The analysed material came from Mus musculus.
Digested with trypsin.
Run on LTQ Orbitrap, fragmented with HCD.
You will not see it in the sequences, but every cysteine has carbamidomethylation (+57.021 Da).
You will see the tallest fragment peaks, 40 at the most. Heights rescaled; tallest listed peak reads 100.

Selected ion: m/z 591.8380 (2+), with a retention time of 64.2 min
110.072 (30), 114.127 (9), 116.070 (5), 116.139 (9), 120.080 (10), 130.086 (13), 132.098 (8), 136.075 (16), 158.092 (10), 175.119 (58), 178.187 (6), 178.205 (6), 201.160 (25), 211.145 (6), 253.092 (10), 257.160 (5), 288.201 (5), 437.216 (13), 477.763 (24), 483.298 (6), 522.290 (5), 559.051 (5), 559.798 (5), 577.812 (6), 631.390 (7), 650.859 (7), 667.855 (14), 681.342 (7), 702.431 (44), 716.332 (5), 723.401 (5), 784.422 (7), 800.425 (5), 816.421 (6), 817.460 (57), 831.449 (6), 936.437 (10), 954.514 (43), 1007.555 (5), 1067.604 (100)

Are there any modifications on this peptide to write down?
Yes. Present: dimethylation on the N-terminus.

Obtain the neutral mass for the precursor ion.
From (m/z − 1.00728) × 2 we get 1181.661 Da.

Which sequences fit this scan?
{"(+28.03)-SLHDAIMIVR": 0.90}

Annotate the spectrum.
110.072: imm. H, 116.070: b1, 158.092: y1-NH3, 175.119: y1, 201.160: a2, 211.145: b2-H2O, 253.092: int(HD), 257.160: y2-NH3, 437.216: int(LHDA), 477.763: y8 2+, 631.390: y5, 702.431: y6, 800.425: y7-NH3, 817.460: y7, 954.514: y8, 1067.604: y9

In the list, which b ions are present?
b1.

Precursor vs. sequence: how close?
Taking 591.8368 as the calculated m/z, the error equals +2.0 ppm.